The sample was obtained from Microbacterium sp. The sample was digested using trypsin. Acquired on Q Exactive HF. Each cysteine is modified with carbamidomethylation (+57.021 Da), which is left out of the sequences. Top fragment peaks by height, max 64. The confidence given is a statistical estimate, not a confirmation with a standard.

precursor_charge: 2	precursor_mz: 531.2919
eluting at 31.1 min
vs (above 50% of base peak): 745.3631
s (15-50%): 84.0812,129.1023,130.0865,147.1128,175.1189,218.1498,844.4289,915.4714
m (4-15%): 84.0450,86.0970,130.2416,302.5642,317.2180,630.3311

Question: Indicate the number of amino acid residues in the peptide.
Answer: Residue count: 9.

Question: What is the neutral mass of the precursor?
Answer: Taking the proton mass 1.00728 off the m/z and then multiplying by 2 gives 1060.569 Da.

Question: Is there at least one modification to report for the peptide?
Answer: Modifications to report: none.

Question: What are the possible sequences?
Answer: RLTMQDVAK [0.99]

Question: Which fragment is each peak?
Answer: 84.0450 = Imm-Q-NH3; 84.0812 = Imm-K-NH3; 86.0970 = Imm-L/I; 129.1023 = y1-H2O; 130.0865 = y1-NH3; 147.1128 = y1; 218.1498 = y2; 317.2180 = y3; 745.3631 = b6; 844.4289 = b7; 915.4714 = b8

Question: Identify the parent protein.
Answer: Transcriptional regulatory protein PdtaR (NS220_00490, A0A147F1Q7, Microbacterium testaceum), residues 187 to 195; it is shared, with other genes numbering 3.

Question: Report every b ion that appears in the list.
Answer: b6, b7 and b8.

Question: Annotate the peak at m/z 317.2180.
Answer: m/z 317.2180, ion y3, the last 3 residues (VAK), charge 1+.